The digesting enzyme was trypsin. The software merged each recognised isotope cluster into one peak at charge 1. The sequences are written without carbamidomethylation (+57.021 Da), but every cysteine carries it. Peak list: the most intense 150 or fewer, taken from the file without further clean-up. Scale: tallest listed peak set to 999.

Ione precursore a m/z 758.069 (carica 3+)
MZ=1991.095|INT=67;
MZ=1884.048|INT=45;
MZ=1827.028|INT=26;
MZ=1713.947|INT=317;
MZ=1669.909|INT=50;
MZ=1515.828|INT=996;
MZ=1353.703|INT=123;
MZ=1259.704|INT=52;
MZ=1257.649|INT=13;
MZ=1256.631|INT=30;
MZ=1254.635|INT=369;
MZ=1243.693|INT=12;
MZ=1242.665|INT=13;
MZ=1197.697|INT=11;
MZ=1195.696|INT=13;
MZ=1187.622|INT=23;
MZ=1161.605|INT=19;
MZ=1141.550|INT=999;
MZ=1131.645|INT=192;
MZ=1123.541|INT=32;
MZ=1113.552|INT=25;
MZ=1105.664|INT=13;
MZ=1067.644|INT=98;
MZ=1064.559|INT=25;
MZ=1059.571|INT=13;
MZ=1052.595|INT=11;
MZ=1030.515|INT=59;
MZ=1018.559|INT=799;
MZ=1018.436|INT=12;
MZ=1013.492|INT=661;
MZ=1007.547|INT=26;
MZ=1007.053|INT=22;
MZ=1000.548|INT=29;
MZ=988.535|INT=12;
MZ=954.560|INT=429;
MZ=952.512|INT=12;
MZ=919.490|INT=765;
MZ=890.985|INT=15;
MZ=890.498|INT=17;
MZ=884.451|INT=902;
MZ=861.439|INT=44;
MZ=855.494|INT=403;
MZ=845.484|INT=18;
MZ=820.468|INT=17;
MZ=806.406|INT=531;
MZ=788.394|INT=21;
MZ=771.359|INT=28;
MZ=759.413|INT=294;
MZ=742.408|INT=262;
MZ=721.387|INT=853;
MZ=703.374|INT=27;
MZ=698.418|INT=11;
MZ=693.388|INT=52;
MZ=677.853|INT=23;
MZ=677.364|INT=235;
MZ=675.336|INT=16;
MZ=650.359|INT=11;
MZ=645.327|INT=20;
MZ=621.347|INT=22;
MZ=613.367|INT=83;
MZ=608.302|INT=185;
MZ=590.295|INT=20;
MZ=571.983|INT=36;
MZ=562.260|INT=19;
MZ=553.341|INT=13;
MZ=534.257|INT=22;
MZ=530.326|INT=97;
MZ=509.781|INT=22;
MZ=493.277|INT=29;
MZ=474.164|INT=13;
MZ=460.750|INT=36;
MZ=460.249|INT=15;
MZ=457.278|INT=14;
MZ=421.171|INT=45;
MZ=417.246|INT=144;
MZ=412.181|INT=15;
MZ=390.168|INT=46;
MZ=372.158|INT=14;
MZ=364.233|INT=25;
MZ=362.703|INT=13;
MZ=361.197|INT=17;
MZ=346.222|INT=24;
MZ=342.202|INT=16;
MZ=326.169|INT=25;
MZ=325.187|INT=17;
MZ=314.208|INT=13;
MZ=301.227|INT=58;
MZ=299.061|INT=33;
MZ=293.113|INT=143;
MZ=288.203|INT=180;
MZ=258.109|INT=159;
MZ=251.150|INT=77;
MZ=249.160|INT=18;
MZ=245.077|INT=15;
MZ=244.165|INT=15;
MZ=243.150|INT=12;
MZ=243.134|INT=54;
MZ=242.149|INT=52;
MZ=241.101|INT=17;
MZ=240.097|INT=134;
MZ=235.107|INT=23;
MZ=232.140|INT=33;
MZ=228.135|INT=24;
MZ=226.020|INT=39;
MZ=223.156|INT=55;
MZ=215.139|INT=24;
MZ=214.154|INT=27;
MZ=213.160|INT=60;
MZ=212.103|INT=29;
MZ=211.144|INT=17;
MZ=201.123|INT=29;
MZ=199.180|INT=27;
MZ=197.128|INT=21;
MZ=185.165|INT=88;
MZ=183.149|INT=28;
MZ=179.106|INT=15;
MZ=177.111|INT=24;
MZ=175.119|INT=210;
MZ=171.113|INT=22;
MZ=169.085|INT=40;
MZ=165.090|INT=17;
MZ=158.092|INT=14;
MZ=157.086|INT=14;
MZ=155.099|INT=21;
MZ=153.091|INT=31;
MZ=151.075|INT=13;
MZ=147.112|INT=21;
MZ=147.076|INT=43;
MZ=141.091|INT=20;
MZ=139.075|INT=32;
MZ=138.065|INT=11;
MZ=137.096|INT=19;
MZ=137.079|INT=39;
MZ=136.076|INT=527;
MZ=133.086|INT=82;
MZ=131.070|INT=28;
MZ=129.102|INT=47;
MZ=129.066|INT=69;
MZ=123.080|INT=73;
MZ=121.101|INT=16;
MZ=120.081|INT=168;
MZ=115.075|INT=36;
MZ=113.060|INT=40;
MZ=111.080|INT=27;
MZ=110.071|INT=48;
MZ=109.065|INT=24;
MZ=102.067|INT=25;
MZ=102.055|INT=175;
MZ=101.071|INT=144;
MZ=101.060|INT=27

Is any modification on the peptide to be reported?
Yes (oxidation on M14).

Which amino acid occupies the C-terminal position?
Arginine, R.

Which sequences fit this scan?
* HILEDLYEQIVLEM(ox)IELR (99%)

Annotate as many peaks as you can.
{"101.071": "imm(Q)", "102.055": "imm(E)", "110.071": "imm(H)", "136.076": "imm(Y)", "137.079": "imm(Y) isotope", "158.092": "y(1)-NH3+", "175.119": "y(1)+", "185.165": "internal IV-CO", "213.160": "internal IV", "214.154": "internal QI-CO", "215.139": "internal LE-CO", "223.156": "a(2)+", "240.097": "internal EQ-H2O", "241.101": "internal EQ-H2O isotope", "242.149": "internal QI", "243.134": "internal LE", "243.150": "internal QI isotope", "245.077": "internal ED", "251.150": "b(2)+", "258.109": "internal EQ", "288.203": "y(2)+", "293.113": "internal YE", "342.202": "internal VLE", "346.222": "b(3)-H2O+", "361.197": "b(6)++", "364.233": "b(3)+", "372.158": "internal LEM(ox)-H2O", "390.168": "internal LEM(ox)", "417.246": "y(3)+", "421.171": "internal YEQ", "460.249": "y(7)++", "493.277": "b(4)+", "509.781": "y(8)++", "530.326": "y(4)+", "534.257": "internal LYEQ", "590.295": "b(5)-H2O+", "608.302": "b(5)+", "613.367": "y(5)-CH4SO+", "621.347": "y(10)-H2O++", "677.364": "y(5)+", "693.388": "a(6)+", "703.374": "b(6)-H2O+", "721.387": "b(6)+", "742.408": "y(6)-CH4SO+", "788.394": "y(6)-H2O+", "806.406": "y(6)+", "855.494": "y(7)-CH4SO+", "884.451": "b(7)+", "919.490": "y(7)+", "954.560": "y(8)-CH4SO+", "1000.548": "y(8)-H2O+", "1013.492": "b(8)+", "1018.559": "y(8)+", "1067.644": "y(9)-CH4SO+", "1113.552": "a(9)+", "1123.541": "b(9)-H2O+", "1131.645": "y(9)+", "1141.550": "b(9)+", "1195.696": "y(10)-CH4SO+", "1242.665": "y(10)-NH3+", "1254.635": "b(10)+", "1259.704": "y(10)+", "1353.703": "b(11)+"}

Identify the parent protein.
Suppressor of mec-8 and unc-52 protein homolog 1-like (LOC104220904, A0A1U7VQJ0, Nicotiana sylvestris), residues 73 to 90; the same sequence is also encoded elsewhere (other genes: 1).

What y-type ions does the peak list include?
y1, y2, y3, y4, y5, y6, y7, y8, y9 and y10.

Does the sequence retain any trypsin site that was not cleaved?
No site was missed.

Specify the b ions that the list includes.
b2, b3, b4, b5, b6, b7, b8, b9, b10 and b11.